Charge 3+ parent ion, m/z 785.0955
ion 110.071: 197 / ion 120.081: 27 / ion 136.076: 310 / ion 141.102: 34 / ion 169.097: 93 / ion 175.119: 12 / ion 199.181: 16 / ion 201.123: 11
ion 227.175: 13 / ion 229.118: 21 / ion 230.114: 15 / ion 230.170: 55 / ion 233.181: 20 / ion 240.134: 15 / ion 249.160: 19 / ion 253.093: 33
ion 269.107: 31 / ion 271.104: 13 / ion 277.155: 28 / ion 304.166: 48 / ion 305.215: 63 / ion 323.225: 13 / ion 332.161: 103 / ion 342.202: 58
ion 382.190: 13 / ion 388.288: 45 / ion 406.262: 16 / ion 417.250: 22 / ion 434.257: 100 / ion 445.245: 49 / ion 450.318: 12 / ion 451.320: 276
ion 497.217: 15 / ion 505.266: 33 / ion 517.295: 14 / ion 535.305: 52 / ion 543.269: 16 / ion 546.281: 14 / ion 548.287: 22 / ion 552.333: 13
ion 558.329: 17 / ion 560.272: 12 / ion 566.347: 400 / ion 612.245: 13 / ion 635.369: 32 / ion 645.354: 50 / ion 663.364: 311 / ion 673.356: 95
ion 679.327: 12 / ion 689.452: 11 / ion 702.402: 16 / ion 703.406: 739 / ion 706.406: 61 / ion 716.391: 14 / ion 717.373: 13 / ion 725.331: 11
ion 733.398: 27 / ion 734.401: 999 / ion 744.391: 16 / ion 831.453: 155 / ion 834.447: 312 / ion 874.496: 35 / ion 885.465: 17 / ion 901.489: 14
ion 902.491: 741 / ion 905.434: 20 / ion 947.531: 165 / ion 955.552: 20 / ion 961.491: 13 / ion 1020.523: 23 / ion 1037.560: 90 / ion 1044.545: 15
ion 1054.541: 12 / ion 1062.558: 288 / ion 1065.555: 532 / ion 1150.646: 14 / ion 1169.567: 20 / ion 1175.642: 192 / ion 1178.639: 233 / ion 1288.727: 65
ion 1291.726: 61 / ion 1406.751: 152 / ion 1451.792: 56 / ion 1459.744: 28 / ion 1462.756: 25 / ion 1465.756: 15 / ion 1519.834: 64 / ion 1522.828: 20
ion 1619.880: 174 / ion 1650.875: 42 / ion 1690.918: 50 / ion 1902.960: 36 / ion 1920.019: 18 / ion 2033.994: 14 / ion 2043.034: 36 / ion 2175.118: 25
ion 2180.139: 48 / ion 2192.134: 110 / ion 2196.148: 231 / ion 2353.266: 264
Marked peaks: 110.071 is imm(H); 136.076 is imm(Y); 141.102 is internal-AP-CO; 169.097 is internal-AP; 199.181 is internal-LI-CO; 201.123 is internal-ID-CO; 227.175 is internal-LI; 229.118 is internal-ID; 230.114 is internal-TQ; 240.134 is internal-APA; 249.160 is internal-YL-CO; 253.093 is internal-HD; 269.107 is internal-MH; 277.155 is internal-YL; 305.215 is tag ion; 332.161 is internal-PAY; 342.202 is internal-LID; 382.190 is internal-LMH; 406.262 is a1; 434.257 is b1; 445.245 is internal-PAYL; 451.320 is y1; 497.217 is internal-DLMH; 505.266 is internal-YLID; 517.295 is b2-H2O; 535.305 is b2; 558.329 is internal-PAYLI; 566.347 is y2; 635.369 is a3; 645.354 is b3-H2O; 663.364 is b3; 673.356 is internal-PAYLID; 703.406 is y3; 706.406 is a4; 716.391 is b4-H2O; 717.373 is b4-NH3; 734.401 is b4; 831.453 is b5; 834.447 is y4; 874.496 is a6; 885.465 is b6-NH3; 902.491 is b6; 947.531 is y5; 1037.560 is a7; 1044.545 is y6-H2O; 1062.558 is y6; 1065.555 is b7; 1150.646 is a8; 1175.642 is y7; 1178.639 is b8; 1288.727 is y8; 1291.726 is b9; 1406.751 is b10; 1451.792 is y9; 1519.834 is b11; 1522.828 is y10; 1619.880 is y11; 1650.875 is b12; 1690.918 is y12; 1902.960 is b14; 1920.019 is y14; 2353.266 is p
Candidates, best first:
#1 [TMTpro]-ETQAPAYLIDLMHDK[TMTpro]: 99%
Modified residues: a TMTpro tag on the N-terminus and a TMTpro tag on K15 | Molecular formula: C93[13C]14H171N21[15N]4O31S | Theoretical neutral mass: 2352.2645 Da | Mass error: +0.1 ppm | Neutral mass: 2352.265 Da

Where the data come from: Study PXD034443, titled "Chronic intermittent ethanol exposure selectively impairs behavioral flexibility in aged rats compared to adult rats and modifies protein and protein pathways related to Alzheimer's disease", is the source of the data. Sample origin: Rattus norvegicus. Conditions of this sample: material: hippocampus; time: young adult (8 weeks old at start); tmt mix: ethanol gavage and water gavage rats; fraction: 2. Enzymatic digestion was performed using trypsin. Spectra from Q Exactive HF.